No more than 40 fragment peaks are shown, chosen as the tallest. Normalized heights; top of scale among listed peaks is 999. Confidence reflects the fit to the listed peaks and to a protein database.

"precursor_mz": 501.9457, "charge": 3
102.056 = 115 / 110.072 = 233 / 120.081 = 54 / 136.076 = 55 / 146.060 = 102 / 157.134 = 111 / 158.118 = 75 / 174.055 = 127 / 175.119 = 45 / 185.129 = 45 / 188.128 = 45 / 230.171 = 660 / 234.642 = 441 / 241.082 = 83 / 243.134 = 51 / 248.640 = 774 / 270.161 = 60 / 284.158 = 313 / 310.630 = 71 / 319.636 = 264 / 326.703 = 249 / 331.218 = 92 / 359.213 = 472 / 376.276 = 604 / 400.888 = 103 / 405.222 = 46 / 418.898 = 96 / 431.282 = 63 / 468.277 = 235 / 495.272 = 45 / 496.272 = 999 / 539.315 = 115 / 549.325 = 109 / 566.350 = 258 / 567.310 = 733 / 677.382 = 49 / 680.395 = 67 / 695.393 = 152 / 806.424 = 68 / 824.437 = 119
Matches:
1. (+229.16)-EHAIEEW(+3.99)K(+229.16), probability 0.90
Modified residues: a TMT 6/10/11-plex tag on the N-terminus, oxidation to kynurenine on W7 and a TMT 6/10/11-plex tag on K8
Monoisotopic mass: 1502.8135 Da
Precursor error: +1.2 ppm
Bond coverage: 7 of 7
Source protein: Mitogen-activated protein kinase 9 (Mapk9, Q9WTU6)
Residues: 346-353
Neutral mass: 1502.815 Da
Assigned peaks:
496.272,b(2)
248.640,b(2)²⁺
567.310,b(3)
230.171,whole tag
376.276,y(1)
359.213,b(1)
284.158,b(3)²⁺
566.350,y(2)
468.277,a(2)
110.072,imm. H
695.393,y(3)
824.437,y(4)
539.315,a(3)
102.056,imm. E
157.134,internal AI-CO
549.325,y(2)-NH3
331.218,a(1)
806.424,y(4)-H2O
680.395,b(4)
243.134,internal IE
677.382,y(3)-H2O
405.222,b(5)²⁺
185.129,internal AI

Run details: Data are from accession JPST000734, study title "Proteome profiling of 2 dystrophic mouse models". Organism(s): Mus musculus. Recorded for this sample: strain: C57BL/6 background; material: tibialis anterior muscle; health: mixed: healthy and Duchenne muscular dystrophy models; time: 16 weeks of age; multiplexed genotypes: wild type, mdx, mdx52 (3 mice each); fraction: IEF fraction 64. The proteins had been digested by trypsin. Mass spectrometer Q Exactive, fragmentation HCD.